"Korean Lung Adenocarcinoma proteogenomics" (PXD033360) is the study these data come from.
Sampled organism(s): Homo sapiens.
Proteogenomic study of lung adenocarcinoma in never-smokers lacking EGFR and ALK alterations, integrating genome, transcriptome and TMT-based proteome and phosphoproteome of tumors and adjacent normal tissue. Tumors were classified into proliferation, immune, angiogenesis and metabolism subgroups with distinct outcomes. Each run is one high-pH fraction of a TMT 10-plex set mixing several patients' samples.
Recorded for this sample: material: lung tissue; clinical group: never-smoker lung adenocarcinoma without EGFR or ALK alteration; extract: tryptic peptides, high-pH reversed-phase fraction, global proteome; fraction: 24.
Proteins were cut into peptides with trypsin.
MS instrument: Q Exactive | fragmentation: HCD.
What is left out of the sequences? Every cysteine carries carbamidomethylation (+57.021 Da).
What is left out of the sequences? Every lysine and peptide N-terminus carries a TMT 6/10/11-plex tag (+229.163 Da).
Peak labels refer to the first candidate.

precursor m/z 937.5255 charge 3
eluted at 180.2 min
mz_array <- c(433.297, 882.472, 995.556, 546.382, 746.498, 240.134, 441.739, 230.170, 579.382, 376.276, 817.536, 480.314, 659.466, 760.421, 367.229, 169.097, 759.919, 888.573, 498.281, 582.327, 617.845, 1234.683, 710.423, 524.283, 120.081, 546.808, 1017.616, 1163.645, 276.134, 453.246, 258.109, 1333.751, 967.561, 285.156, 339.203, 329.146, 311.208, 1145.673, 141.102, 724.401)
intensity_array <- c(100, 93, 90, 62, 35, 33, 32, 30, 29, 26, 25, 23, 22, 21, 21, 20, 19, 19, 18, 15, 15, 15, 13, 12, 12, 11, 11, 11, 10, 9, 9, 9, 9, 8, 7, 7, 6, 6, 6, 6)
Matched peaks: 376.276 (y_1) | 433.297 (y_2) | 546.382 (y_3) | 659.466 (y_4) | 746.498 (y_5) | 817.536 (y_6) | 888.573 (y_7) | 1017.616 (y_8) | 1145.673 (y_9) | 367.229 (b_1) | 480.314 (b_2) | 579.382 (b_3) | 710.423 (b_4) | 882.472 (b_6) | 441.739 (b_6(2+)) | 995.556 (b_7) | 498.281 (b_7(2+)) | 546.808 (b_8(2+)) | 1163.645 (b_9) | 582.327 (b_9(2+)) | 1234.683 (b_10) | 617.845 (b_10(2+)) | 1333.751 (b_11) | 724.401 (b_12(2+)) | 759.919 (b_13(2+)) | 967.561 (a_7) | 141.102 (int(PA-CO)) | 169.097 (int(PA)) | 240.134 (int(PAA)) | 258.109 (int(QE)) | 276.134 (int(FQ)) | 285.156 (int(AVN)) | 329.146 (int(QEA)) | 339.203 (int(PAAV)) | 453.246 (int(PAAVN)) | 524.283 (int(PAAVNA)) | 120.081 (immonium F) | 230.170 (tag ion) | 760.421 (b_13(2+) isotope)
Call: HLVMGDIPAAVNAFQEAASLLGK
Match probability: 99%
Calculated mass: 2809.5566 Da
Precursor error: -0.7 ppm
Explained intensity: 99%
From protein: Nuclear autoantigenic sperm protein (NASP, P49321)
Protein positions: 53-75
Species: Homo sapiens
Measured neutral mass: 2809.555 Da